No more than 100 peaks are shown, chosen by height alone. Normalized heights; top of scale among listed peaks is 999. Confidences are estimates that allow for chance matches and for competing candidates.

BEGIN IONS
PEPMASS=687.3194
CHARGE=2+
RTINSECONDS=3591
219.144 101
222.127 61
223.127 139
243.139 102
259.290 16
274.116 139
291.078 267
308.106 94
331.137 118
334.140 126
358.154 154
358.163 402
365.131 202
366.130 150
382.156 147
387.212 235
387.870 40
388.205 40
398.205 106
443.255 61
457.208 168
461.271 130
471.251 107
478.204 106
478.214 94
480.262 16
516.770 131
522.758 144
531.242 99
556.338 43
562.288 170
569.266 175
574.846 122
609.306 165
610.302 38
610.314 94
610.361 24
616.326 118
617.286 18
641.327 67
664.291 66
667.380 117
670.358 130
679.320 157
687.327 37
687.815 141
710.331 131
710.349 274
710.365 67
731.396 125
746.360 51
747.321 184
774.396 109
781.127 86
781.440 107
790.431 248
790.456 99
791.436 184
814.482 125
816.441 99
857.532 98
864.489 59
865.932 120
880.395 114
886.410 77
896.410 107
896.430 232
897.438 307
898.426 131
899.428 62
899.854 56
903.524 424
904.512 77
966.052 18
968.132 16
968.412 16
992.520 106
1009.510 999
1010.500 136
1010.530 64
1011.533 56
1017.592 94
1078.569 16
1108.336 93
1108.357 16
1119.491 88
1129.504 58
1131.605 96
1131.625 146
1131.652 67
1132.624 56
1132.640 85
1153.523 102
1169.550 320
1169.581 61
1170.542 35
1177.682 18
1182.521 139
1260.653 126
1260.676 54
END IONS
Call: [Carbamidomethyl]-FC[Carbamidomethyl]IWTESAFR, probability 85%
Formula: C63H88N16O17S
Matched intensity: 22%
Neutral mass: 1372.624 Da
Stretches of unproven order: S7-R10
Fragment ions: 365.131 [b2], 478.214 [b3], 480.262 [y4], 609.306 [y5], 610.314 [y5 isotope], 664.291 [b4], 687.327 [precursor 2+], 710.349 [y6], 747.321 [b5-H2O], 896.430 [y7], 1009.510 [y8], 1169.550 [y9]

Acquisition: Species of origin: Homo sapiens. The sample: strain: FreeStyle 293-F; material: cells; treatment: vehicle (DMSO); time: 10 min. For digestion, trypsin was used.